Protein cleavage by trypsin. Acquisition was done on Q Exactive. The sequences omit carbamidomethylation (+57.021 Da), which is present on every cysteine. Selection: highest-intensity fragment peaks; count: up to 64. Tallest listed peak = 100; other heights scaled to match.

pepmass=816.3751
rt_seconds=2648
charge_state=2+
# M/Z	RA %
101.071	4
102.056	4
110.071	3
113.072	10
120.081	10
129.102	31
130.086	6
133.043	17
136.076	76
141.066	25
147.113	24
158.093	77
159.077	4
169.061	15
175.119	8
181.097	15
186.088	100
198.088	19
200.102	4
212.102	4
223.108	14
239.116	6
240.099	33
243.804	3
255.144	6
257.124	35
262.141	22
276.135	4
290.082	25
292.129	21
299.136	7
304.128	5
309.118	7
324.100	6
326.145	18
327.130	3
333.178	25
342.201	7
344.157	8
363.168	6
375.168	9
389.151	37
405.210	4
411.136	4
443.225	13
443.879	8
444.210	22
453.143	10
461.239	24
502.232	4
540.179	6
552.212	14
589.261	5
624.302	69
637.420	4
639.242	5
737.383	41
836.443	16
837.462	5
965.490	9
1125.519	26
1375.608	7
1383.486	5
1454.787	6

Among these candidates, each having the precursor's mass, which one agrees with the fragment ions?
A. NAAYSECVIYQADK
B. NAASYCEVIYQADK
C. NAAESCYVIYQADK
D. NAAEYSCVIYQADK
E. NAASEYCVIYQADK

B - NAASYCEVIYQADK. Matched ions (b and y): 11 for A, 13 for B, 10 for C, 10 for D and 11 for E.

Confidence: secure
Matched peaks: 186.09 b2, 158.09 a2, 136.08 Y immonium, 624.30 y5, 737.38 y6, 389.15 internal CEV, 257.12 b3, 240.10 b3-NH3, 129.10 y1-H2O, 1125.52 y9, 333.18 y3, 290.08 internal CE, 141.07 internal AS-H2O, 147.11 y1, 461.24 y4, 262.14 y2, 444.21 y4-NH3, 292.13 internal YQ, 326.15 b4-H2O, 133.04 C(cam) immonium, 836.44 y7, 169.06 b2-NH3, 552.21 internal YCEV, 443.23 y4-H2O, 453.14 internal YCE, 965.49 y8, 344.16 b4, 342.20 internal EVI, 1375.61 y11, 540.18 internal SYCE, 363.17 internal YQA, 324.10 internal YC, 130.09 y1-NH3, 239.12 b3-H2O, 502.23 internal CEVI, 159.08 internal AS, 411.14 internal SYC, 101.07 Q immonium, 200.10 internal QA, 102.06 E immonium, 327.13 b4-NH3